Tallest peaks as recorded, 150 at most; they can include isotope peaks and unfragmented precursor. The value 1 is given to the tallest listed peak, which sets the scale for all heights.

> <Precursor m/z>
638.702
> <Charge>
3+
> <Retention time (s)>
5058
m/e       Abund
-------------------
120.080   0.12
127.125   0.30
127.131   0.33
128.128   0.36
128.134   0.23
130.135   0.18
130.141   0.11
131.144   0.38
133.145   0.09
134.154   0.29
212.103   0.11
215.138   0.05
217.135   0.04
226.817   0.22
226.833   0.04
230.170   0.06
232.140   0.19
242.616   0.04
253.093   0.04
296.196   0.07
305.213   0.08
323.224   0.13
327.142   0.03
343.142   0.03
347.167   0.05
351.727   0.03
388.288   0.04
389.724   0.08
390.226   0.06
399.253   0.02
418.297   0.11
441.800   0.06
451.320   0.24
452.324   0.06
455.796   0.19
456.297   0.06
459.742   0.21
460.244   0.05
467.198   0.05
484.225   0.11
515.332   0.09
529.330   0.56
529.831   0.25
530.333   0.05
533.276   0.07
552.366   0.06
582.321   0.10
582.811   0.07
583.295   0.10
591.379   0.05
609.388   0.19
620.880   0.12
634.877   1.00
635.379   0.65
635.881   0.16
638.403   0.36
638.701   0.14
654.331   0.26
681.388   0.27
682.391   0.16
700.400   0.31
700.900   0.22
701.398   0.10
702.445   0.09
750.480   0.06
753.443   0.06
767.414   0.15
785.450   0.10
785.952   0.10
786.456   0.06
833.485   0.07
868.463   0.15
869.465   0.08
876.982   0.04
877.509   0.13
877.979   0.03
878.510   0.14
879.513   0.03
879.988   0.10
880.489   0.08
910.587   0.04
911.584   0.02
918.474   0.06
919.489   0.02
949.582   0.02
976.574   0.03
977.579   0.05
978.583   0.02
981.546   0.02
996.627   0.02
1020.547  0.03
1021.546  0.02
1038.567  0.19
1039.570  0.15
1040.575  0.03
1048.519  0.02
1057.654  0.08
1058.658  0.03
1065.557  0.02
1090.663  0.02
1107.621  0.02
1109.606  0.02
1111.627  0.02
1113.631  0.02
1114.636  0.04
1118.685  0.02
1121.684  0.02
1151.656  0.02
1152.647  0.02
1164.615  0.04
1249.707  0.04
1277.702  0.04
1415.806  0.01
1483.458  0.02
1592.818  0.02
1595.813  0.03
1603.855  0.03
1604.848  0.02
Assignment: (tmtpro)-RNPMDFVLWK(tmtpro) - high, 90%
Calculated mass: 1913.0843 Da; Bonds covered: 6 of 9; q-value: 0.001; Neutral mass: 1913.084 Da; Order not fixed by the main ion series: R1-M4
Peak identities: reporter ion 131.144, reporter ion 128.128, reporter ion 127.131, reporter ion 127.125, reporter ion 134.154, y(1) 451.320, reporter ion 128.134, b(5)++ 459.742, reporter ion 130.135, prec+++ 638.701, imm F 120.080, reporter ion 130.141, b(4)-H2O 785.450, reporter ion 133.145, tag ion 305.213, b(7)++ 582.811, b(6)++ 533.276, b(5) 918.474, b(4)-H2O isotope 786.456, y(3) 750.480, y(1) isotope 452.324, b(5)++ isotope 460.244, b(8) 1277.702, b(7) 1164.615, a(8) 1249.707, y(6) 1111.627, y(5) 996.627, b(6)-NH3 1048.519, b(6) 1065.557

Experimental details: Proteins were proteolysed with trypsin. The instrument in this experiment was Orbitrap Fusion Lumos.